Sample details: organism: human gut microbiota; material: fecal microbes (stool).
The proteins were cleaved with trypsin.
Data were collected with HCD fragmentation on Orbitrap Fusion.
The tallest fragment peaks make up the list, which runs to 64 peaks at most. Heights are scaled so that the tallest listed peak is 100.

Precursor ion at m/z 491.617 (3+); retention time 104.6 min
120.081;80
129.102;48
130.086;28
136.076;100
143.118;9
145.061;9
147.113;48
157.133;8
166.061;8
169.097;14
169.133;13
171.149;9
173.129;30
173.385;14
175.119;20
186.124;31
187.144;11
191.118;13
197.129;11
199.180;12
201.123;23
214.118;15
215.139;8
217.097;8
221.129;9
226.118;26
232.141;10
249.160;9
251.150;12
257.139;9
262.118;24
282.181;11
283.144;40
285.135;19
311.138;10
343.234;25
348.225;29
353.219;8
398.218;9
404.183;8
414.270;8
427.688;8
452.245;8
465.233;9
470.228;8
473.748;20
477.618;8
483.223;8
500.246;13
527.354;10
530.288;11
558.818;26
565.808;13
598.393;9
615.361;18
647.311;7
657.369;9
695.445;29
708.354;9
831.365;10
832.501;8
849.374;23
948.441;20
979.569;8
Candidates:
1. [+43.0058]-TVLHFHPAIAPVK (confidence 0.45)
2. [+43.0058]-TVLHFHPALAPVK (confidence 0.45)
Assignments (top candidate): 120.081 [imm(F)], 129.102 [y1-H2O], 130.086 [y1-NH3], 145.061 [b1], 147.113 [y1], 226.118 [b2-H2O], 282.181 [internal-PAI], 343.234 [y3], 348.225 [y7 2+], 353.219 [internal-PAIA], 398.218 [internal-LHF], 414.270 [y4], 473.748 [b8 2+], 527.354 [y5], 530.288 [b9 2+], 558.818 [y10 2+], 565.808 [b10 2+], 598.393 [y6], 615.361 [y11 2+], 695.445 [y7], 832.501 [y8], 979.569 [y9]